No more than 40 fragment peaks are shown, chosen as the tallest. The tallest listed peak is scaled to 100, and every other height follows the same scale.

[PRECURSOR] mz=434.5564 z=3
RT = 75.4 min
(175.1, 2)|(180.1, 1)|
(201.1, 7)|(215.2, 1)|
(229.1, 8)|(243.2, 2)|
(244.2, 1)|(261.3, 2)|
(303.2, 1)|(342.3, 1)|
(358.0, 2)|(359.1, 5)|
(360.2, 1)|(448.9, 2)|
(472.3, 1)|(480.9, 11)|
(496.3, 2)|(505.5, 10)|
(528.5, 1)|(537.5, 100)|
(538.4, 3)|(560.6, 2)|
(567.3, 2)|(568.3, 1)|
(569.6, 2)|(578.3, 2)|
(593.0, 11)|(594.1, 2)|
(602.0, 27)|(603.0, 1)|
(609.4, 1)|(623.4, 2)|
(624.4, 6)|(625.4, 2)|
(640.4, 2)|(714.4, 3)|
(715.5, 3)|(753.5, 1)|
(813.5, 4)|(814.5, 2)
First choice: VELM[Oxidation]VFAHPDK, very strong
Modified residues: oxidation on M4
Molecular formula: C59H92N14O17S
Calculated monoisotopic mass: 1300.6486 Da
Precursor mass error: -0.9 ppm
Bond coverage: 6 of 10
Measured neutral mass: 1300.647 Da
Ions assigned: a2 201.1, b2 229.1, y8++ 480.9, y9++ 537.5, y5 567.3, y10-H2O++ 593.0, y10++ 602.0, y6 714.4, y7 813.5, y7 iso1 814.5

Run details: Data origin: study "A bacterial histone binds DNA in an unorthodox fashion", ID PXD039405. Sample details: organism: Bdellovibrio bacteriovorus; material: cells; extract: sucrose gradient top fraction (soluble cytosolic proteins); method: LTQ Orbitrap Velos, CID, 120 min stepped gradient. Digestion: trypsin. The experiment used CID for fragmentation. Fragment tolerance: 0.5 m/z.